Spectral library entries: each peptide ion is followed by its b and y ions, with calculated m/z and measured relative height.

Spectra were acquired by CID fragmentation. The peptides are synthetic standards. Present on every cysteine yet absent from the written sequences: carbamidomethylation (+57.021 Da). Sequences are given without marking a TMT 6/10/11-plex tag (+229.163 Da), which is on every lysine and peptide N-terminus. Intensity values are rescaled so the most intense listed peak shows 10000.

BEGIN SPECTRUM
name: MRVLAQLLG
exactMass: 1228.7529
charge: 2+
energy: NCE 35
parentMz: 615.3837
          m/z    Intensität     Zuordnung
     189.1234           200            y2
     365.2358           200         b4^2+
     400.7543           300         b5^2+
     464.7836          5698         b6^2+
     501.3031           200            y5
     517.3118           200            b2
     521.3257          9902         b7^2+
     577.8677         10000         b8^2+
     713.4556           100            y7
     729.4643           400            b4
     800.5014           600            b5
     869.5567           200            y8
     928.5600          1700            b6
    1041.6440          1700            b7
END SPECTRUM

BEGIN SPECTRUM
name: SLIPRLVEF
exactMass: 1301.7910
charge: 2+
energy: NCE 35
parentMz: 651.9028
          m/z    Intensität     Zuordnung
     317.2022          1000            b1
     398.7657          2300         b5^2+
     430.2863          2300            b2
     455.3078           700         b6^2+
     504.8420          1801         b7^2+
     543.3704          5601            b3
     569.3633         10000         b8^2+
     663.3824           100            y5
     760.4352          3201            y6
     796.5242           100            b5
     873.5193          1200            y7
     909.6083           100            b6
     986.6033          1400            y8
    1008.6767           300            b7
    1137.7194           200            b8
END SPECTRUM

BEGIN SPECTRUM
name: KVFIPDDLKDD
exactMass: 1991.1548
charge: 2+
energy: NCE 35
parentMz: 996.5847
          m/z    Intensität     Zuordnung
     587.4281          2300            b1
     606.3297           400            y3
     637.3815           200         b7^2+
     686.4965          1300            b2
     719.4137          3301            y4
     833.5649          2700            b3
     834.4406          3201            y5
     872.5524          1300         b9^2+
     930.0659         10000        b10^2+
     946.6490          3701            b4
     949.4676           200            y6
    1046.5204          3899            y7
    1158.7288          2500            b6
    1159.6044          1801            y8
    1273.7556          3101            b7
    1306.6729          1100            y9
    1386.8397           200            b8
    1405.7412          1000           y10
END SPECTRUM

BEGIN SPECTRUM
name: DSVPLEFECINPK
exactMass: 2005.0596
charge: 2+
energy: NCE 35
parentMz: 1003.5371
          m/z    Intensität     Zuordnung
     345.1971          2000            b1
     376.2757          1300            y1
     432.2292          2900            b2
     473.3285          6499            y2
     531.2976          5898            b3
     587.3714          2000            y3
     628.3503           300            b4
     700.4555           600            y4
     738.3919           300        y10^2+
     741.4344          1100            b5
     831.4421           100        y12^2+
     860.4861          2100            y5
     870.4770          3201            b6
     989.5287          1300            y6
    1017.5454           700            b7
    1136.5972          2700            y7
    1146.5880          1899            b8
    1265.6398          1100            y8
    1306.6187          1200            b9
    1378.7238           400            y9
    1419.7028          1600           b10
    1475.7766         10000           y10
    1533.7456          3799           b11
    1574.8450           400           y11
    1630.7985           100           b12
    1661.8770          1200           y12
END SPECTRUM

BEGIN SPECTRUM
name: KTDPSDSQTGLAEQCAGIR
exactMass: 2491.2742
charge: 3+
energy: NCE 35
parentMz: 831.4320
          m/z    Intensität     Zuordnung
     345.2245           294            y3
     402.2550         10000         b3^2+
     551.8109          4412         b6^2+
     576.2922           294            y5
     587.4281           883            b1
     588.2955           588        y11^2+
     595.3269           294         b7^2+
     659.3562          1177         b8^2+
     688.4758           588            b2
     704.3508           883            y6
     709.8800           883         b9^2+
     738.3907          2059        b10^2+
     753.3543           588        y14^2+
     794.9328          1765        b11^2+
     796.8703           294        y15^2+
     803.5027          2059            b3
     894.9727          1177        b13^2+
     904.4305          1765            y8
     959.0019           588        b14^2+
     987.5875           294            b5
    1017.5146           588            y9
    1074.5360          1471           y10
    1102.6145           588            b6
    1159.5885           883        b18^2+
    1175.5837           883           y11
    1390.6743          1177           y13
    1505.7013           294           y14
    1689.7861          2059           y16
END SPECTRUM

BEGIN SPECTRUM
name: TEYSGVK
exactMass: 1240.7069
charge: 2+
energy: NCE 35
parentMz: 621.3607
          m/z    Intensität     Zuordnung
     310.2025           400         y4^2+
     331.2179          2600            b1
     376.2757          8799            y1
     460.2605          8599            b2
     475.3441          1899            y2
     532.3656          4299            y3
     623.3238           200            b3
     710.3558          2200            b4
     767.3773          2300            b5
     782.4610         10000            y5
     866.4457          4600            b6
     911.5035          4399            y6
END SPECTRUM

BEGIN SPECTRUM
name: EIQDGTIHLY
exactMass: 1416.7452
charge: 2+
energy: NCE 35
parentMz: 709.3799
          m/z    Intensität     Zuordnung
     295.1652           200            y2
     359.2128           300            b1
     409.7058           200         y7^2+
     432.2242          1500            y3
     472.2969           300            b2
     545.3082           400            y4
     562.3009         10000         b8^2+
     600.3555           400            b3
     618.8429          5601         b9^2+
     703.3774           300            y6
     715.3824          1600            b4
     772.4039           200            b5
     873.4515          1300            b6
     946.4629           200            y8
     986.5356          5498            b7
    1059.5470           100            y9
    1123.5945           300            b8
END SPECTRUM

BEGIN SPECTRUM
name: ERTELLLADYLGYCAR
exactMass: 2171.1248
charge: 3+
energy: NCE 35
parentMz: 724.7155
          m/z    Intensität     Zuordnung
     308.6844           100         b3^2+
     359.2128           400            b1
     370.1814           100         y6^2+
     373.2057           900         b4^2+
     406.1867           200            y3
     429.7478           800         b5^2+
     451.7131           100         y7^2+
     486.2898          1899         b6^2+
     542.8318          3101         b7^2+
     569.2501           900            y4
     578.3504          2900         b8^2+
     626.2715          5000            y5
     635.8638         10000         b9^2+
     657.8292           300        y11^2+
     714.3712           300        y12^2+
     717.3955          1899        b10^2+
     739.3556          2000            y6
     745.4042           100            b4
     773.9376          2900        b11^2+
     778.8925           200        y13^2+
     802.4483          2000        b12^2+
     858.4882           300            b5
     883.9799           800        b13^2+
     902.4189          4299            y7
     963.9953           400        b14^2+
     971.5723          1100            b6
     999.5139          1200        b15^2+
    1017.4459          1500            y8
    1084.6564           300            b7
    1088.4829          1600            y9
    1155.6935           200            b8
    1201.5670           600           y10
    1270.7205           400            b9
    1314.6511           200           y11
    1427.7351           300           y12
    1433.7838           200           b10
END SPECTRUM

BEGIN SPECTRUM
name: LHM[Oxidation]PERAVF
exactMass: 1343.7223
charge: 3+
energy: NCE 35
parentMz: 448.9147
          m/z    Intensität     Zuordnung
     166.0863          1212            y1
     240.6602          4243         b2^2+
     265.1547           303            y2
     314.1779         10000         b3^2+
     343.2543          1515            b1
     359.6978          5151         y6^2+
     433.2155          3940         y7^2+
     480.3132          8789            b2
     492.2929           303            y4
     540.7947          1212         b7^2+
     590.3289          3635         b8^2+
     621.3355           303            y5
     627.3486          1212            b3
     718.3882          9395            y6
END SPECTRUM

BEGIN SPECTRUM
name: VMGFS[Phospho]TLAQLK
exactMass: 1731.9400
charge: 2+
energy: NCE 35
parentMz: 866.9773
          m/z    Intensität     Zuordnung
     329.2386          5000            b1
     376.2757          8301            y1
     451.7972           100         y6^2+
     460.2791          3401            b2
     489.3598          4600            y2
     517.3006          1899            b3
     535.2964           100         y7^2+
     608.8306           400         y8^2+
     617.4184          5298            y3
     637.3414           300         y9^2+
     664.3690          4600            b4
     688.4555          7598            y4
     702.8616          1600        y10^2+
     801.5396          4800            y5
     831.3674          1300            b5
     902.5872         10000            y6
     932.4150           200            b6
    1045.4991          2400            b7
    1069.5856          2200            y7
    1116.5363          2500            b8
    1216.6541           700            y8
    1244.5947          2700            b9
    1273.6754          2300            y9
    1357.6788          4099           b10
    1404.7159          3201           y10
END SPECTRUM

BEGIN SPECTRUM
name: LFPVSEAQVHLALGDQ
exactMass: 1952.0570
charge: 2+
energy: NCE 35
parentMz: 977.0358
          m/z    Intensität     Zuordnung
     343.2543           500            b1
     432.2089           300            y4
     490.3227          1300            b2
     503.2460           500            y5
     587.3754           100            b3
     616.3301           300            y6
     669.3744          5801        b10^2+
     686.4438           700            b4
     725.9164          5898        b11^2+
     732.3781           100        y14^2+
     753.3890          1600            y7
     761.4350          9502        b12^2+
     773.4759           500            b5
     805.9123           300        y15^2+
     817.9770          5298        b13^2+
     846.4877          1801        b14^2+
     852.4574           300            y8
     902.5185          1100            b6
     904.0012         10000        b15^2+
    1051.5531           300           y10
    1101.6141          1400            b8
    1180.5957           200           y11
    1200.6826          3301            b9
    1267.6277           200           y12
    1337.7415          1000           b10
    1450.8256           600           b11
    1463.7489           700           y14
    1521.8627           200           b12
    1610.8173           300           y15
END SPECTRUM

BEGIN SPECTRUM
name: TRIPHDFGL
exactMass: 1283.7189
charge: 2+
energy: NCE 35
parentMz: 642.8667
          m/z    Intensität     Zuordnung
     417.7610           800         b5^2+
     475.2745         10000         b6^2+
     487.3190           400            b2
     548.8087          1300         b7^2+
     577.3194          1100         b8^2+
     588.2776           200            y5
     600.4031           500            b3
     685.3304           700            y6
     798.4145           100            y7
     834.5147           200            b5
     949.5417           100            b6
     954.5156           100            y8
END SPECTRUM